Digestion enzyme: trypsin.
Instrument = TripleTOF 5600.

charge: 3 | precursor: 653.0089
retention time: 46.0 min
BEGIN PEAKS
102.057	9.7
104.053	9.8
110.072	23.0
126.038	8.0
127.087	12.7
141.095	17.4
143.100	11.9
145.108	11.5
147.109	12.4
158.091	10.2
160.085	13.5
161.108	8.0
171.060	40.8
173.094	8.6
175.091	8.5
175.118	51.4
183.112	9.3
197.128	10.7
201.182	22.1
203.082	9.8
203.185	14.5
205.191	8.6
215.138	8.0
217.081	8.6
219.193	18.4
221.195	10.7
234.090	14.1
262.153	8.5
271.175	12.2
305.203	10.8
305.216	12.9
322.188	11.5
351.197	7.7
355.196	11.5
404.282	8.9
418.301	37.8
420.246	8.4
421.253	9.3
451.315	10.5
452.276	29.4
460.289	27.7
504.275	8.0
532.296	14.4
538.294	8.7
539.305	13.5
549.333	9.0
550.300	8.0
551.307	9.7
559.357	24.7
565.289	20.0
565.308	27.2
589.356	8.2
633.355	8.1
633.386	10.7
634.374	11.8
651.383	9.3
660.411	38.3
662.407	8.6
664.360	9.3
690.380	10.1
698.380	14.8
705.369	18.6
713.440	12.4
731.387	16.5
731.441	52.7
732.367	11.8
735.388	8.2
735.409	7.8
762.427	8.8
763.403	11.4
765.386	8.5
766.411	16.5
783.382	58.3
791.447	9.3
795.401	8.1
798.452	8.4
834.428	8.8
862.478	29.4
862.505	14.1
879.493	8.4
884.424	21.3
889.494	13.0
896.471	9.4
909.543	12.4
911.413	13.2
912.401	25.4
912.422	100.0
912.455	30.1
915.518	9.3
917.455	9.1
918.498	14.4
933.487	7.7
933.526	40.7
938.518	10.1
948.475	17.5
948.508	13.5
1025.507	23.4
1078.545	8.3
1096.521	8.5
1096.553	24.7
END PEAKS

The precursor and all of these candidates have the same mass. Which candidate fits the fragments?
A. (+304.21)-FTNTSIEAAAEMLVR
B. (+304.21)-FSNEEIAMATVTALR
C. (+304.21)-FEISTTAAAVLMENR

Result: B, (+304.21)-FSNEEIAMATVTALR.

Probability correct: 90%
Assignments:
- 175.118: y1
- 460.289: y4
- 559.357: y5
- 660.411: y6
- 731.441: y7
- 862.478: y8
- 933.526: y9
- 452.276: b1
- 539.305: b2
- 158.091: y1-NH3
- 271.175: y2-NH3
- 322.188: y6-NH3^2
- 713.440: y7-H2O
- 915.518: y9-H2O
- 765.386: b4-NH3
- 1078.545: b7-NH3
- 104.053: Imm-M